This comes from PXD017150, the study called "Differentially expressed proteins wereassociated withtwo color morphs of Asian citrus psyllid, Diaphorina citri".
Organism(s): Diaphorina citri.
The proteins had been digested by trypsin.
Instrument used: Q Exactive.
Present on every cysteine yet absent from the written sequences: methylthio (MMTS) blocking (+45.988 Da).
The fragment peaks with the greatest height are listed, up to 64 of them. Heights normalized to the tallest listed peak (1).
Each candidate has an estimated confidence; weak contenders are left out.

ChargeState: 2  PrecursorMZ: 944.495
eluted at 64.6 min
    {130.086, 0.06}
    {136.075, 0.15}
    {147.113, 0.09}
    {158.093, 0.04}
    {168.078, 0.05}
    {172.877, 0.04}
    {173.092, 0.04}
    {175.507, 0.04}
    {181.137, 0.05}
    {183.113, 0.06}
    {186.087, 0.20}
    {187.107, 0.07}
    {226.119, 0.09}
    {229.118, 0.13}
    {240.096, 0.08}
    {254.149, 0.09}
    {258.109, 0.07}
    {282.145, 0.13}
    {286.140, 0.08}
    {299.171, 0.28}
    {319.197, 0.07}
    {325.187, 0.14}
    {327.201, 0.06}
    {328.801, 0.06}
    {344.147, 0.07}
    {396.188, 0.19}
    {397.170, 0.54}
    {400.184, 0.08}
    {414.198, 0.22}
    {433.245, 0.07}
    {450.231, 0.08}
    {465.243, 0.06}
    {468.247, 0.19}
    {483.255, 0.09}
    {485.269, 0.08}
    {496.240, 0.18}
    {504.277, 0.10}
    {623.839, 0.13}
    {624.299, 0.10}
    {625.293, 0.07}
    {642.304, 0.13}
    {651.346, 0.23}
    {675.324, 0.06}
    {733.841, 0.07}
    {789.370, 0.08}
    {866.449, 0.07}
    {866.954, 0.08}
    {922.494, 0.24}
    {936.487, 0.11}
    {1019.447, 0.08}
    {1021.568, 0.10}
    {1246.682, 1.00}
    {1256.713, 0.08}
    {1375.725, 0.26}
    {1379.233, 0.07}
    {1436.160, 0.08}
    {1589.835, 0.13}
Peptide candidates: {"QGIDVEPQVSAIFANATK": "near certain"}
Modified residues: none | Molecular formula: C83H134N22O28 | Calculated monoisotopic mass: 1886.9738 Da | Share of listed intensity explained: 72% | Bonds covered: 12 of 17 | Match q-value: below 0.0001 | Protein: LOW QUALITY PROTEIN: titin (LOC103524768, A0A3Q0IN52) | Species: Diaphorina citri | Order not fixed by the main ion series: Q1-G2, P7-Q8, S10-I12, A16-T17
Fragment annotation: 130.086 (y1-NH3), 147.113 (y1), 158.093 (a2), 168.078 (b2-H2O), 173.092 (internal AT), 186.087 (b2), 187.107 (internal VS), 226.119 (internal PQ), 229.118 (internal ID), 282.145 (b3-NH3), 286.140 (internal GID), 299.171 (b3), 319.197 (y3), 325.187 (internal PQV), 344.147 (internal DVE), 396.188 (b4-H2O), 397.170 (b4-NH3), 414.198 (b4), 433.245 (y4), 483.255 (internal PQVSA), 496.240 (b5-NH3), 504.277 (y5), 623.839 (y12++), 624.299 (b6-H2O), 642.304 (b6), 651.346 (y6), 922.494 (y9), 1021.568 (y10), 1246.682 (y12), 1375.725 (y13), 1589.835 (y15)